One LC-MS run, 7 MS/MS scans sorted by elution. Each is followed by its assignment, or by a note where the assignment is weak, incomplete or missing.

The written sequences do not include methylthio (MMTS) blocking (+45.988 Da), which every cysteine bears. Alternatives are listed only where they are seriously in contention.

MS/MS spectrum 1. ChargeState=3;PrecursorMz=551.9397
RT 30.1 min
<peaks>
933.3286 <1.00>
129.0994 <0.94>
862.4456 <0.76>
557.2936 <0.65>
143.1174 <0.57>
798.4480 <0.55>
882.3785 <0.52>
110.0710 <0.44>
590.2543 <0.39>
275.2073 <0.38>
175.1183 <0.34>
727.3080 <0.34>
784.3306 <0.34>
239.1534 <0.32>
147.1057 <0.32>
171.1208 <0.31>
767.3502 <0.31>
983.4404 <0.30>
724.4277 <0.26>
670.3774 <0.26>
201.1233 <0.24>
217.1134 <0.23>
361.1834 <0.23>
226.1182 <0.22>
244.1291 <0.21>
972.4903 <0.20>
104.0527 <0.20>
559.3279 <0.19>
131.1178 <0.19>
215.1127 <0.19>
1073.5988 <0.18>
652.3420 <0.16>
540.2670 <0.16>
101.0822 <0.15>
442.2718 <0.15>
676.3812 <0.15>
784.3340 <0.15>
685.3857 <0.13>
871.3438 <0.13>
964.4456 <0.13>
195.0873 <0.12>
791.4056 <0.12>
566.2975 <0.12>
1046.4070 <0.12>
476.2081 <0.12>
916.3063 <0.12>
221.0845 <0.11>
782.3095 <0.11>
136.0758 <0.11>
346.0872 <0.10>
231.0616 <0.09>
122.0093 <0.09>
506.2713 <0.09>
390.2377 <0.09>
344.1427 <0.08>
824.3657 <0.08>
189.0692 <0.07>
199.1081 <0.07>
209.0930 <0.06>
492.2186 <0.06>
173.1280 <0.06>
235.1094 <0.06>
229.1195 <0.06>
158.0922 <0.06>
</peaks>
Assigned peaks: y2+ = 275.2073, y3+ = 390.2377, y5+ = 652.3420, y6+ = 767.3502, y7+ = 882.3785, y8+ = 983.4404, y8++ = 492.2186, b2+ = 244.1291, b4+ = 442.2718, b5+ = 557.2936, b6+ = 670.3774, b2-H2O+ = 226.1182, b5-NH3+ = 540.2670, DDD internal = 346.0872
Putative IDs: {"KDVVDLTDDDFDKK at M+1": "99%"}
Observed mass: 1652.797 Da (M+1 peak)
Residues whose order the peaks leave open: K1-D2, D10-F11

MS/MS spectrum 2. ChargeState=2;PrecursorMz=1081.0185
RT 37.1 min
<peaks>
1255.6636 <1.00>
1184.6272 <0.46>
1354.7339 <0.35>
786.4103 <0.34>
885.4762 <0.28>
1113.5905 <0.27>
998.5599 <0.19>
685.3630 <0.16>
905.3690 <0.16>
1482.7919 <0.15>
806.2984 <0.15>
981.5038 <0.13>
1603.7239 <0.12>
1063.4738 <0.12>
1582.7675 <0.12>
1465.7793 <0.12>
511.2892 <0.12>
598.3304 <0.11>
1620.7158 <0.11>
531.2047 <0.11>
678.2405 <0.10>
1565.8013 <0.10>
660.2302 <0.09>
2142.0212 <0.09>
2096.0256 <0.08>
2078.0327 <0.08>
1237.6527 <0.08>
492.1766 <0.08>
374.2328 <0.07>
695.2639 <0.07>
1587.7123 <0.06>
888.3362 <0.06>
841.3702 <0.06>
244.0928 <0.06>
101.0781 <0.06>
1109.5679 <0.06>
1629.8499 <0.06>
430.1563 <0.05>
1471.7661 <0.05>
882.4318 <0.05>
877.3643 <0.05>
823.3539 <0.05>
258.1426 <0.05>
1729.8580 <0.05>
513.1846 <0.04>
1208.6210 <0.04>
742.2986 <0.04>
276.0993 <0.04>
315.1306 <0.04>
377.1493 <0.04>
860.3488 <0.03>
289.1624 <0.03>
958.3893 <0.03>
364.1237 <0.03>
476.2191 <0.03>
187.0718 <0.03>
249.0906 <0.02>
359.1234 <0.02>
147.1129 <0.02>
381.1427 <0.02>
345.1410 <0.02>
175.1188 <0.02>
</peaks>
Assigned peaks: y1+ = 147.1129, y5+ = 598.3304, y6+ = 685.3630, y7+ = 786.4103, y8+ = 885.4762, y9+ = 998.5599, y10+ = 1113.5905, y11+ = 1184.6272, y12+ = 1255.6636, y13+ = 1354.7339, y14+ = 1482.7919, b2+ = 187.0718, b3+ = 315.1306, b4+ = 430.1563, b5+ = 531.2047, b6+ = 678.2405, b7+ = 806.2984, b8+ = 905.3690, y2-NH3+ = 258.1426, y12-H2O+ = 1237.6527, b6-H2O+ = 660.2302, b7-CH4SO+ = 742.2986, b8-CH4SO+ = 841.3702, b8-NH3+ = 888.3362, b9-H2O+ = 958.3893, DQ internal = 244.0928, TM[+15.9949] internal = 249.0906, M[+15.9949]Q internal = 276.0993, QDT internal = 345.1410, TM[+15.9949]Q internal = 377.1493, TM[+15.9949]QV internal = 476.2191, QDTM[+15.9949] internal = 492.1766
Putative IDs: {"ADQDTM[+15.9949]QVAADIVTSSHVQK at M+1": "99%"}
Observed mass: 2160.022 Da (M+1 peak)
Residues whose order the peaks leave open: A1-D2, S16-Q19

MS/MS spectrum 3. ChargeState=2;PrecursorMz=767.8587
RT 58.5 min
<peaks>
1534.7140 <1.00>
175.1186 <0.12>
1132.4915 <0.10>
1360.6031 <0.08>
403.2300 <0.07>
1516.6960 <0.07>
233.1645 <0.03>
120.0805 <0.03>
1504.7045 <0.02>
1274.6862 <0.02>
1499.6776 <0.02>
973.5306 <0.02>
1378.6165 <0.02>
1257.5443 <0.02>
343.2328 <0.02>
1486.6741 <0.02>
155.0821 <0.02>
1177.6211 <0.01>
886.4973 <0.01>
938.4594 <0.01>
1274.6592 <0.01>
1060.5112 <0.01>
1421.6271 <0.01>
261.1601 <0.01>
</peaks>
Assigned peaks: y1+ = 175.1186, y3+ = 403.2300, y8+ = 938.4594, y12+ = 1421.6271, b2+ = 261.1601, b10+ = 1132.4915, b12+ = 1360.6031, y11-NH3+ = 1257.5443, a2+ = 233.1645, p+ = 1534.7140, imm F = 120.0805
Putative IDs: {"LFGQEVSFSDIDR and a sodium ion in place of a proton (+21.982 Da), position not fixed by the fragments": "40%"}
Observed mass: 1533.703 Da

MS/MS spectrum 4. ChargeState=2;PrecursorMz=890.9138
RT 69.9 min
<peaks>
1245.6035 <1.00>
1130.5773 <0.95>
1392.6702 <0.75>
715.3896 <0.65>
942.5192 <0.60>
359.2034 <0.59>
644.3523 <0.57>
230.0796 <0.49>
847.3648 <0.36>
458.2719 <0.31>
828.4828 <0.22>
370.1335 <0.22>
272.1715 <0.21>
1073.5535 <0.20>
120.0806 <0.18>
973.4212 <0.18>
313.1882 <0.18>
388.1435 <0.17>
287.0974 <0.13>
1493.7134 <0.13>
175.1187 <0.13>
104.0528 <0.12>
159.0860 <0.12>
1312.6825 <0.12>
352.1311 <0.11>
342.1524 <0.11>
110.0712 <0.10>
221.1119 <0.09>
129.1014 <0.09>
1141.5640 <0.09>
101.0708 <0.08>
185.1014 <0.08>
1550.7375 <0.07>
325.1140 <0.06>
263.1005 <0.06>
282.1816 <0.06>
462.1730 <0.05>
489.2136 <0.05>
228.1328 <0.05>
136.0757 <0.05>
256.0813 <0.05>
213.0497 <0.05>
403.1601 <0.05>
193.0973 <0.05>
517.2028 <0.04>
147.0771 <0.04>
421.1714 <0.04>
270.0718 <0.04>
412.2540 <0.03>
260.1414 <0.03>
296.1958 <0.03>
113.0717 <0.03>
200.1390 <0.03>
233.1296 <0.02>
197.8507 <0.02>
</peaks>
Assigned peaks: y1+ = 175.1187, y2+ = 272.1715, y3+ = 359.2034, y4+ = 458.2719, y5+ = 644.3523, y6+ = 715.3896, y7+ = 828.4828, y8+ = 942.5192, y9+ = 1073.5535, y10+ = 1130.5773, y11+ = 1245.6035, y12+ = 1392.6702, y13+ = 1493.7134, y14+ = 1550.7375, b2+ = 230.0796, b3+ = 287.0974, b4+ = 388.1435, b2-NH3+ = 213.0497, b3-NH3+ = 270.0718, b4-H2O+ = 370.1335, b5-H2O+ = 517.2028, NL-CO internal = 200.1390, NL internal = 228.1328, FD internal = 263.1005, N[+0.9840]GTF internal = 421.1714, imm M = 104.0528, imm F = 120.0806
Putative IDs: {"NN[+0.9840]GTFDGMNLAWVSPR at M+1": "60%", "N[+0.9840]NGTFDGMNLAWVSPR at M+1": "30%"}
Observed mass: 1779.813 Da (M+1 peak)

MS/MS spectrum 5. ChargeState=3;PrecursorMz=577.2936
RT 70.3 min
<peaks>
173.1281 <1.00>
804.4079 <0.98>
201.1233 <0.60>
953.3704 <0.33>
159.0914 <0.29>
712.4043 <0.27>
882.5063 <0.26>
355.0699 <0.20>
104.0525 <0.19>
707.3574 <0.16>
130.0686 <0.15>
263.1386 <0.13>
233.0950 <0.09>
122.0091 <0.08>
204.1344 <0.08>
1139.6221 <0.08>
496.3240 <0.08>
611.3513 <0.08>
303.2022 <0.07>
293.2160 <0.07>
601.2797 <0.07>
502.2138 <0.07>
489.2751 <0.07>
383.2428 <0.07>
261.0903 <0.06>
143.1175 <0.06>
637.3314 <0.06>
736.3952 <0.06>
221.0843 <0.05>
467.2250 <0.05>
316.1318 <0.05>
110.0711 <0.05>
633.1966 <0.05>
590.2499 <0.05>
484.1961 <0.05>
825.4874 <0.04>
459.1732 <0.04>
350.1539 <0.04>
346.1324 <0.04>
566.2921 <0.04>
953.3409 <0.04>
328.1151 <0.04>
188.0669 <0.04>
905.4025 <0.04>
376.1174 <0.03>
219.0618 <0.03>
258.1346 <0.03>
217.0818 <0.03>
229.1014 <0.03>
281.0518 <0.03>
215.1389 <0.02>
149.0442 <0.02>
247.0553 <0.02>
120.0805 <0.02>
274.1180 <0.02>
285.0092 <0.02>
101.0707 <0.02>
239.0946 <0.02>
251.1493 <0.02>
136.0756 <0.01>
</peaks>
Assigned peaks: y3+ = 383.2428, y4+ = 496.3240, y5+ = 611.3513, y6+ = 712.4043, y7+ = 825.4874, y8+ = 882.5063, y10+ = 1139.6221, b2+ = 261.0903, b3+ = 376.1174, b5+ = 590.2499, a2+ = 233.0950, TDLH internal = 467.2250, imm M = 104.0525, imm H = 110.0711, imm W = 159.0914
Putative IDs: {"MEDTLWAGLTDLHVK at M+1": "99%"}
Observed mass: 1728.859 Da (M+1 peak)
Residues whose order the peaks leave open: M1-E2, T4-L5, W6-A7, H13-K15

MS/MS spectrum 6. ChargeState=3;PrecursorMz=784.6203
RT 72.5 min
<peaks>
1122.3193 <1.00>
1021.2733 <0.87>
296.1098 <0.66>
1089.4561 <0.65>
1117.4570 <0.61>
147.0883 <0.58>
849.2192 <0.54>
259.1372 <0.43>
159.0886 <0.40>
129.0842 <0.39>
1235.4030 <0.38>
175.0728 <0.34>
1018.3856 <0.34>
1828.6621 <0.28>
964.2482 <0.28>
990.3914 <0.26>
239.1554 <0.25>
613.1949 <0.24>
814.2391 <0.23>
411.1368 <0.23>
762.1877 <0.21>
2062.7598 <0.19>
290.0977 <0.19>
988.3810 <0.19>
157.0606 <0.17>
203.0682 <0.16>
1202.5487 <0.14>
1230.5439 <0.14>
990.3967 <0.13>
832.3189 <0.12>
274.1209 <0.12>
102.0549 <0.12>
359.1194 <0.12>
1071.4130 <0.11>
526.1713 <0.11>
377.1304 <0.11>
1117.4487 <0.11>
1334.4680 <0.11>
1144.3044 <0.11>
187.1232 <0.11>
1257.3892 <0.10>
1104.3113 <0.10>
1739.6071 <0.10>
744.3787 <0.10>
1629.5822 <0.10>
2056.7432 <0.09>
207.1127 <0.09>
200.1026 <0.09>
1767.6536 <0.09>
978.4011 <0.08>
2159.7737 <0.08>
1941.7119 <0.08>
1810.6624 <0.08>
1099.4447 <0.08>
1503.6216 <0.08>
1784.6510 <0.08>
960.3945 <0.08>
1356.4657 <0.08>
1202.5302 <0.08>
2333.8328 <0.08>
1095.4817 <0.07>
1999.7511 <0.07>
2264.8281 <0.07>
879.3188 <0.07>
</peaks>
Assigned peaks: none made
Putative IDs: unknown
Observed mass: 2350.839 Da

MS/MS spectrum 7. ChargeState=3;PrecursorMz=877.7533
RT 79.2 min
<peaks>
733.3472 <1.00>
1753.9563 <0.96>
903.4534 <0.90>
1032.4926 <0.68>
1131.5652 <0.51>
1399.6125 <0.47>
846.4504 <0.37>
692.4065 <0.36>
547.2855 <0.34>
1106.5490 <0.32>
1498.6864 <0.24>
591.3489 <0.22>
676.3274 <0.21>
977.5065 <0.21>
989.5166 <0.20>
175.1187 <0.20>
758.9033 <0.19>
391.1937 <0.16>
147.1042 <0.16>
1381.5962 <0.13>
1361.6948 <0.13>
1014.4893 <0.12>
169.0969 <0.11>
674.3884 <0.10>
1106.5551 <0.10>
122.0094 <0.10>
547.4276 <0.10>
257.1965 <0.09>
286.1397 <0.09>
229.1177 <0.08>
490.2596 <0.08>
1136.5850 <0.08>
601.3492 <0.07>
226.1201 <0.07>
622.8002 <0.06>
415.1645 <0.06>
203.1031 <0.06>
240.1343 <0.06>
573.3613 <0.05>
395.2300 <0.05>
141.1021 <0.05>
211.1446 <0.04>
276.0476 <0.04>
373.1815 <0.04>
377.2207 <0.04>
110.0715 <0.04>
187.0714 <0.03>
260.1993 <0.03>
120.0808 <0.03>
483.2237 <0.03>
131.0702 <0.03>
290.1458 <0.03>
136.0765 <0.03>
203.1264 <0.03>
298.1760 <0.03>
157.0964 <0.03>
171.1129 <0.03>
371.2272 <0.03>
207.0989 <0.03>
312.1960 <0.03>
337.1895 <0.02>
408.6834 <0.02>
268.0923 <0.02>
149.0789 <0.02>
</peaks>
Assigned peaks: y1+ = 175.1187, y2+ = 290.1458, y3+ = 391.1937, y4+ = 490.2596, y5+ = 547.2855, y6+ = 676.3274, y7+ = 733.3472, y9+ = 903.4534, y10+ = 1032.4926, y11+ = 1131.5652, b2+ = 211.1446, b3+ = 298.1760, b4+ = 395.2300, b6+ = 591.3489, b7+ = 692.4065, b10+ = 977.5065, b11+ = 1106.5551, b14+ = 1399.6125, b15+ = 1498.6864, y3-H2O+ = 373.1815, y10-H2O+ = 1014.4893, b4-H2O+ = 377.2207, b7-H2O+ = 674.3884, b14-H2O+ = 1381.5962, GV internal = 157.0964, GL internal = 171.1129, EG internal = 187.0714, VE internal = 229.1177, VEG internal = 286.1397, PGME internal = 415.1645
Putative IDs: {"LPSPPVTPGMECSGVVEGLGEGVTDR at M+2": "99%"}
Observed mass: 2630.238 Da (M+2 peak)
Residues whose order the peaks leave open: L1-P2, P5-V6, P8-M10, C12-G14, G18-L19

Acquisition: Species of origin: Acipenser baerii. Digestion: trypsin. MS used: Orbitrap Exploris 480.